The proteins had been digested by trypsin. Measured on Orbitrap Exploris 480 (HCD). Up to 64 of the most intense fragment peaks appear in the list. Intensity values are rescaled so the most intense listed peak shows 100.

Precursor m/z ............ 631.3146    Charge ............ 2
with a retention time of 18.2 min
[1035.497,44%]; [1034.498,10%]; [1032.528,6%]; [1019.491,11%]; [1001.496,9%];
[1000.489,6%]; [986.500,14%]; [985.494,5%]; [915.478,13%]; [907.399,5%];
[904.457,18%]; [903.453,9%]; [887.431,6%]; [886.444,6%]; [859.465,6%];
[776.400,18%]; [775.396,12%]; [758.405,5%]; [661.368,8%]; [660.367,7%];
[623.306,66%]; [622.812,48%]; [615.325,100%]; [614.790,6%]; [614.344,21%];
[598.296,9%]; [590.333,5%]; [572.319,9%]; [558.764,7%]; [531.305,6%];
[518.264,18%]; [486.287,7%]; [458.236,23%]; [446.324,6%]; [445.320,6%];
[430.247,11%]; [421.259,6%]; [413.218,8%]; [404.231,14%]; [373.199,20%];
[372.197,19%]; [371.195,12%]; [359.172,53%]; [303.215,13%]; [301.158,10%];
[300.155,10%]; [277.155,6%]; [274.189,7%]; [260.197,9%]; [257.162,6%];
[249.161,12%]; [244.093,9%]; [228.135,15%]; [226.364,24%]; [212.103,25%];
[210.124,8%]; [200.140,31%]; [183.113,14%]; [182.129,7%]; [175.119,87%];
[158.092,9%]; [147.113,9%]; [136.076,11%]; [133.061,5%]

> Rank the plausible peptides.
#1 QVMQDELDRK - 99%

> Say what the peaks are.
147.113: y1; 200.140: a2; 210.124: b2-H2O; 228.135: b2; 303.215: y2; 359.172: b3; 660.367: y5; 775.396: y6; 903.453: y7; 1034.498: y8

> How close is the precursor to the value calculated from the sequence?
Theoretical m/z 631.3139; mass error +1.1 ppm.